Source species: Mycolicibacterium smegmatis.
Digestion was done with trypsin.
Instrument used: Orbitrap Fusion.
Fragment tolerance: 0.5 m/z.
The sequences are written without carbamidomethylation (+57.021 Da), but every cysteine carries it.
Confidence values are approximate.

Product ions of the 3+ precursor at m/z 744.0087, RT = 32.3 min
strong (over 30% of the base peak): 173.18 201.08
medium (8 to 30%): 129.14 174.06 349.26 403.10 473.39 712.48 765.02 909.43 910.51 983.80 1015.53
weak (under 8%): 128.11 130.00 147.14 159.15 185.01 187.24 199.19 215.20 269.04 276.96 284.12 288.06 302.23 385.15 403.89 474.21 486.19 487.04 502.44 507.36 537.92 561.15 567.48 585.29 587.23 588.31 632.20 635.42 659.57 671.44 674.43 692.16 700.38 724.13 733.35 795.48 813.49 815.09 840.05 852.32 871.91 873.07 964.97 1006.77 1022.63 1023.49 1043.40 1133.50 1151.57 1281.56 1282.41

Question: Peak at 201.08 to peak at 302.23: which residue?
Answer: The spacing comes out at 101.15. That corresponds to threonine (T), residue mass 101.05.

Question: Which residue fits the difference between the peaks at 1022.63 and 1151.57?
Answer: The match is glutamate (E): gap 128.94, residue mass 129.04.

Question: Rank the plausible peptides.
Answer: TVTGEDVTM(ox)EELGGAHTHMAK - confident

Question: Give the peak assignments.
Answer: 173.18 (a2) | 201.08 (b2) | 909.43 (y9) | 910.51 (y9+i) | 349.26 (y3) | 129.14 (y1-H2O) | 1015.53 (y19²⁺) | 765.02 (y14²⁺) | 1022.63 (y10) | 302.23 (b3) | 486.19 (y4) | 871.91 (y16²⁺) | 1151.57 (y11) | 587.23 (y5) | 147.14 (y1) | 1023.49 (y10+i) | 964.97 (y18²⁺) | 852.32 (y8) | 284.12 (b3-H2O) | 795.48 (y7) | 585.29 (b6-H2O)

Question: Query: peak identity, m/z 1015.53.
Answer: That's y19²⁺ at m/z 1015.53, in other words the last 19 residues (TGEDVTMEELGGAHTHMAK), charge 2+.

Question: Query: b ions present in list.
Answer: b2 and b3.